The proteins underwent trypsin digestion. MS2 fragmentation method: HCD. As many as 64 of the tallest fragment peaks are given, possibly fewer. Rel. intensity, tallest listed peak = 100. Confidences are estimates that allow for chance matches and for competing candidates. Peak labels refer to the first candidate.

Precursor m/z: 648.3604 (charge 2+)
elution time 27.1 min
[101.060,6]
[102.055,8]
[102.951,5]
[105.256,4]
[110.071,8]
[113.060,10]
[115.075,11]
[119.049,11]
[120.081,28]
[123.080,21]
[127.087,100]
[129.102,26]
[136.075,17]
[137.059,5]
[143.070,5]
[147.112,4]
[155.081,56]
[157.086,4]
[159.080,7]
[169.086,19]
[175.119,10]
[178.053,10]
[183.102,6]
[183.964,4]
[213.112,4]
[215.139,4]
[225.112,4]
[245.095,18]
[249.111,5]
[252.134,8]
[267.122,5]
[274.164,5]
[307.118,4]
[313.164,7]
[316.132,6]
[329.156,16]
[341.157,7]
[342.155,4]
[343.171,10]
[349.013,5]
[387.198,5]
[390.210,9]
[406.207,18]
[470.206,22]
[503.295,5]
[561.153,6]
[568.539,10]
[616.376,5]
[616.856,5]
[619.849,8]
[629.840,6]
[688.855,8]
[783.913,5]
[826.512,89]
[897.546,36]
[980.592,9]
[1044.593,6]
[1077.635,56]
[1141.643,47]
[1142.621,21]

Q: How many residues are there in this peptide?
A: The peptide has 12 residues.

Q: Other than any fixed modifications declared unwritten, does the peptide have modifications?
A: Yes, the following: oxidation on M4.

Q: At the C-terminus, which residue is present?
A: Arginine, R.

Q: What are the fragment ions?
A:
127.087: a2
155.081: b2
175.119: y1
245.095: internal-PM(ox)
252.134: b3
316.132: internal-PM(ox)A
390.210: y3
406.207: b5-CH4SO
470.206: b5
503.295: y4
616.376: y5
619.849: y11(2+)
826.512: y7
897.546: y8
980.592: y9-CH4SO
1044.593: y9
1077.635: y10-CH4SO
1141.643: y10

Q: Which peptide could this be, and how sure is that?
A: GPPM(ox)APIIISQR
Confidence: 99%

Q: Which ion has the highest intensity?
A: m/z 127.087 is a2: the first 2 residues (GP), charge 1+, minus CO.